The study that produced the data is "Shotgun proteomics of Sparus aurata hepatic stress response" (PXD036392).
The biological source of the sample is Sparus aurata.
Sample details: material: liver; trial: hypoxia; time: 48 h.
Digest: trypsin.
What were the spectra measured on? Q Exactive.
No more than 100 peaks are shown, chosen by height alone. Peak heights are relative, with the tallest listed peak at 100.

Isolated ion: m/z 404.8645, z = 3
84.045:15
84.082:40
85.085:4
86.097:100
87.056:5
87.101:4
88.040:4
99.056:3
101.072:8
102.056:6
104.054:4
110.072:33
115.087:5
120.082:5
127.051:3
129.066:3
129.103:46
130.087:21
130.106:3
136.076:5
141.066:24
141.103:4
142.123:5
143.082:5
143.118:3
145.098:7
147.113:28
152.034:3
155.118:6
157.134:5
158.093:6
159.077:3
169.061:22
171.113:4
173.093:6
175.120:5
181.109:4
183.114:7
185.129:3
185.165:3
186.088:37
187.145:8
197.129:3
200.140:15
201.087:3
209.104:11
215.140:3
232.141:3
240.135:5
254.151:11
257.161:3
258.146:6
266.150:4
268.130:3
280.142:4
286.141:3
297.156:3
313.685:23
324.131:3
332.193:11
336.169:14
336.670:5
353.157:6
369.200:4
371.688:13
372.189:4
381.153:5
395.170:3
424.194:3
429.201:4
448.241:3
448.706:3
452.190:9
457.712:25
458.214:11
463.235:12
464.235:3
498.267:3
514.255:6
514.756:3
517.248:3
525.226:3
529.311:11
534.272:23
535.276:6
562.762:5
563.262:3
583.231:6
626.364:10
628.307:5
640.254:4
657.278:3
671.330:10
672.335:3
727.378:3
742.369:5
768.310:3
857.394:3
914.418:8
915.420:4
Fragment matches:
147.113,y1 +K
332.193,y3 +GQ
463.235,y4 +M
534.272,y5 +A
671.330,y6 +H
336.169,y6++
742.369,y7 +A
371.688,y7++
857.394,y8 +D
429.201,y8++
914.418,y9 +G
457.712,y9++
514.255,y10++ +I
186.088,b2 +AN
129.103,y1-H2O
130.087,y1-NH3
257.161,y2-H2O
258.146,y2-NH3
517.248,y5-NH3
448.706,y9-H2O++
562.762,y11-NH3++
169.061,b2-NH3
158.093,a2
143.118,internal-IG-CO
171.113,internal-IG
181.109,internal-AH-CO
209.104,internal-AH
280.142,internal-AHA
286.141,internal-IGD
324.131,internal-DAH
381.153,internal-GDAH
395.170,internal-DAHA
84.045,Imm-Q-NH3
84.082,Imm-K-NH3
86.097,Imm-L/I
87.056,Imm-N
88.040,Imm-D
101.072,Imm-Q
104.054,Imm-M
110.072,Imm-H
85.085,Imm-K-NH3 isotope
87.101,Imm-L/I isotope
130.106,y1-H2O isotope
336.670,y6++ isotope
372.189,y7++ isotope
458.214,y9++ isotope
464.235,y4 isotope
514.756,y10++ isotope
535.276,y5 isotope
563.262,y11-NH3++ isotope
672.335,y6 isotope
915.420,y9 isotope
Assignment: ANIGDAHAMGQK (prob. 99%)
Chemical formula: C49H81N17O17S
Monoisotopic mass: 1211.5717 Da
Explained intensity: 69%
Bonds covered: 9 of 11
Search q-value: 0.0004